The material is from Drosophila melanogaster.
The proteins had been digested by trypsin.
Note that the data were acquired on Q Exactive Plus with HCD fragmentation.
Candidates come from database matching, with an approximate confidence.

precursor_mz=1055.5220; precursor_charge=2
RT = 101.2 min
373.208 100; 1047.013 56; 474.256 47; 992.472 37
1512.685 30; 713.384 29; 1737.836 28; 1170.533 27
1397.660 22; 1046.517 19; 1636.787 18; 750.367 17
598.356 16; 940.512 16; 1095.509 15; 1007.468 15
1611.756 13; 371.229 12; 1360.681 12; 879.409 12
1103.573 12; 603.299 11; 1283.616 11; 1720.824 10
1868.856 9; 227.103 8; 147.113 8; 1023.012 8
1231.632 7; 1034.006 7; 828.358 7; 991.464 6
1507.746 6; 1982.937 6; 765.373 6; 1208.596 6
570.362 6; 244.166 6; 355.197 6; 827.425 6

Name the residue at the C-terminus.
K, that is, lysine.

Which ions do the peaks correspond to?
147.11 [y1], 227.10 [int(PE)], 355.20 [y3-18], 371.23 [b3], 373.21 [y3], 474.26 [y4], 570.36 [a5], 598.36 [b5], 603.30 [y5], 713.38 [b6], 750.37 [y6], 827.43 [b7], 879.41 [y7], 940.51 [b8], 1007.47 [y8], 1046.52 [precursor-18^2], 1047.01 [precursor-17^2], 1103.57 [b9], 1170.53 [y9], 1231.63 [b10], 1283.62 [y10], 1360.68 [b11], 1397.66 [y11], 1507.75 [b12], 1512.69 [y12], 1611.76 [y13], 1636.79 [b13], 1737.84 [b14], 1868.86 [y15]

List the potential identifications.
KLEQVDNLYQEFETPEK
ID confidence: very high, 99%
Other possibilities: none in contention

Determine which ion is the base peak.
What appears at m/z 373.208 is y3, namely the last 3 residues (PEK), charge 1+.